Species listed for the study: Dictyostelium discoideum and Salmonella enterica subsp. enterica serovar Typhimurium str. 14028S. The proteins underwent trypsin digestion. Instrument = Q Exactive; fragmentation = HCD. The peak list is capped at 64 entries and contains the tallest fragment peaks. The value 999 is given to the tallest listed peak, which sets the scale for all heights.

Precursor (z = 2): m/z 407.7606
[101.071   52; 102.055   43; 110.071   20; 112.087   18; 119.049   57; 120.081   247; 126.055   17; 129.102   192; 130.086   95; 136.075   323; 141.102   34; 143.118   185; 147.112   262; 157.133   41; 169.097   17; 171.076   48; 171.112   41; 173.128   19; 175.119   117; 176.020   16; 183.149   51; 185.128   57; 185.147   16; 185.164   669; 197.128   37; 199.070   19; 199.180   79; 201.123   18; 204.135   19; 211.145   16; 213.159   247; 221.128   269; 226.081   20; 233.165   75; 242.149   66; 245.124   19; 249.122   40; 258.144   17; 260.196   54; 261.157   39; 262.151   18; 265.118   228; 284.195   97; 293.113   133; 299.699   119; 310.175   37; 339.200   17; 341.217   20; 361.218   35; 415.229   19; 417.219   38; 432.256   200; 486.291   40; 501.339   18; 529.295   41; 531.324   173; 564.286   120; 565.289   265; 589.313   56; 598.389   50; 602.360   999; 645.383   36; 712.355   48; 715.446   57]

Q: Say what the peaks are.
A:
175.119	y1
262.151	y2
361.218	y3
432.256	y4
531.324	y5
602.360	y6
715.446	y7
213.159	b2
284.195	b3
245.124	y2-17
415.229	y4-17
185.164	a2
143.118	internal AV-28
157.133	internal IA-28
171.112	internal AV
185.128	internal IA
242.149	internal AVA
258.144	internal AVS
341.217	internal AVAV
112.087	Imm-R-17

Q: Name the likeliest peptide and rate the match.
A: VIAVAVSR (99%)

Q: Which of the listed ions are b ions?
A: b2 and b3.

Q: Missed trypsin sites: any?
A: No, none.